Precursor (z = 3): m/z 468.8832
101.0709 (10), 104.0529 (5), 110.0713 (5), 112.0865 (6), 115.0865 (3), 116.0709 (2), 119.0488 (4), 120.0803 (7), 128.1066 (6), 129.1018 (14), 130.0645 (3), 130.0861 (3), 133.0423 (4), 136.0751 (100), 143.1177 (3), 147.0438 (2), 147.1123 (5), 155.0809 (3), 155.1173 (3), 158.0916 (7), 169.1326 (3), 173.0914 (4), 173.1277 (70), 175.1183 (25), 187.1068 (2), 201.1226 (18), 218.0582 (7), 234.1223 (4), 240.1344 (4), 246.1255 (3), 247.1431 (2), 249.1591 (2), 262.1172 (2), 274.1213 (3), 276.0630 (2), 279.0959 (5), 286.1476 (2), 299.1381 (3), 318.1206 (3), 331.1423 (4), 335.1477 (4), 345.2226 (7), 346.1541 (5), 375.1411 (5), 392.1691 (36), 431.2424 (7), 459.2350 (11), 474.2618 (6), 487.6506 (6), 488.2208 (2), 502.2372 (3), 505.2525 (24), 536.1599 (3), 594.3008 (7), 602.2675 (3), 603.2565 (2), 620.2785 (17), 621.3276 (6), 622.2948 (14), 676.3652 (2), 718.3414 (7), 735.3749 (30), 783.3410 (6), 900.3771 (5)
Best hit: KGC[Carbamidomethyl]LYYDLGC[Carbamidomethyl]R [very strong, 99%]
Theoretical neutral mass: 1403.6326 Da | Precursor mass error: -3.4 ppm | Bonds covered: 8 of 10 | Protein's organism: Nitrospira moscoviensis | Order not shown by the fragments: K1-C3
Peak identities:
mz,ion
175.1183,y1+ +R
335.1477,y2+ +C[Carbamidomethyl]
392.1691,y3+ +G
505.2525,y4+ +L
620.2785,y5+ +D
783.3410,y6+ +Y
346.1541,b3+ +KGC[Carbamidomethyl]
459.2350,b4+ +L
622.2948,b5+ +Y
158.0916,y1-NH3+
318.1206,y2-NH3+
375.1411,y3-NH3+
488.2208,y4-NH3+
602.2675,y5-H2O+
603.2565,y5-NH3+
431.2424,a4+
594.3008,a5+
218.0582,int. GC[Carbamidomethyl]
246.1255,int. C[Carbamidomethyl]L-CO
274.1213,int. C[Carbamidomethyl]L
279.0959,int. YD
331.1423,int. GC[Carbamidomethyl]L
112.0865,imm R-NH3
133.0423,imm C(cam)
136.0751,imm Y
Further peaks fit a co-eluting peptide: TVNFEGLR, 2+, precursor 468.25. Ions: b2+ 201.1226, y3+ 345.2226, y4+ 474.2618, y5+ 621.3276, y6+ 735.3749

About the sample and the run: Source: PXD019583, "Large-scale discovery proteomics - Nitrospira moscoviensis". Organism: Nitrospira moscoviensis. Experimental condition: run type: fraction series; strain: M-1; genome: NZ_CP011801.1; material: cells; medium: NOB mineral salts medium with nitrite; setting: membrane bioreactor, steady state; extract: soluble protein fraction, high pH reversed-phase fractionated; fraction: high pH fraction 3. Digestion of the proteins employed trypsin. The instrument in this experiment was Q Exactive.